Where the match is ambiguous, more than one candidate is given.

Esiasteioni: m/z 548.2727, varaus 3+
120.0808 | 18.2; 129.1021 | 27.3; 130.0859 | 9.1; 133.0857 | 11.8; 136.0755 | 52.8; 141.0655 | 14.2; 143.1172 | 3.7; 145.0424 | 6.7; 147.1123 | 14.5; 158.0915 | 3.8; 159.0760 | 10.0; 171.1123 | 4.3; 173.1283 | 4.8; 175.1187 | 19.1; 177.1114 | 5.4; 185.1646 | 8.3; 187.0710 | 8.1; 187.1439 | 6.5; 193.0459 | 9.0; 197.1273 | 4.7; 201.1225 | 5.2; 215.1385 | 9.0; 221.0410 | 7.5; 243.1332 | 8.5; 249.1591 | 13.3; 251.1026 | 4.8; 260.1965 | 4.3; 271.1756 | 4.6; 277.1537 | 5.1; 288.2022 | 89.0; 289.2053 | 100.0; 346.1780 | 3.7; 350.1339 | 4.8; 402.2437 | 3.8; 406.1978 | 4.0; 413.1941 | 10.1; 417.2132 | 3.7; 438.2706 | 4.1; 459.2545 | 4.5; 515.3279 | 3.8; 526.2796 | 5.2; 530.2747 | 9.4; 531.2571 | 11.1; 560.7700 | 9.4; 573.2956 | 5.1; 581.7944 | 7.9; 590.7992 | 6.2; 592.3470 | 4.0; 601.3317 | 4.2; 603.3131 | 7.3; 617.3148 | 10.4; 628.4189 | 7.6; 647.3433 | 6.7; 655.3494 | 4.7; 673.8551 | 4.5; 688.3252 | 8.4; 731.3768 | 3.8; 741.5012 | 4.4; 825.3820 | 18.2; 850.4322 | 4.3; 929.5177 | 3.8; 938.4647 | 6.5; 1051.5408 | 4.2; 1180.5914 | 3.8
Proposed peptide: ADYIELLHDNPSGAK
Reliability: high
Calculated monoisotopic mass: 1641.7999 Da
Mass error: -2.2 ppm
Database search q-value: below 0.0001
Protein's organism: Saccharomyces cerevisiae
Precursor neutral mass: 1641.796 Da
Order not fixed by the main ion series: A1-D2, P11-A14
Ions assigned: 147.1123 y1; 459.2545 y5; 573.2956 y6; 688.3252 y7; 825.3820 y8; 413.1941 y8^2; 938.4647 y9; 1051.5408 y10; 526.2796 y10^2; 1180.5914 y11; 590.7992 y11^2; 647.3433 y12^2; 187.0710 b2; 350.1339 b3; 129.1021 y1-18; 130.0859 y1-17; 201.1225 y2-17; 581.7944 y11-18^2; 159.0760 a2; 406.1978 internal YIE; 136.0755 immonium Y

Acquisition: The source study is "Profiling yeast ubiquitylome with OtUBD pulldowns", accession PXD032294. Material from Saccharomyces cerevisiae was analysed. Conditions of this sample: material: whole cell lysate, affinity pulldown eluate; medium: YPD; time: mid-exponential phase. Cleaved with trypsin. Instrument of acquisition: Q Exactive.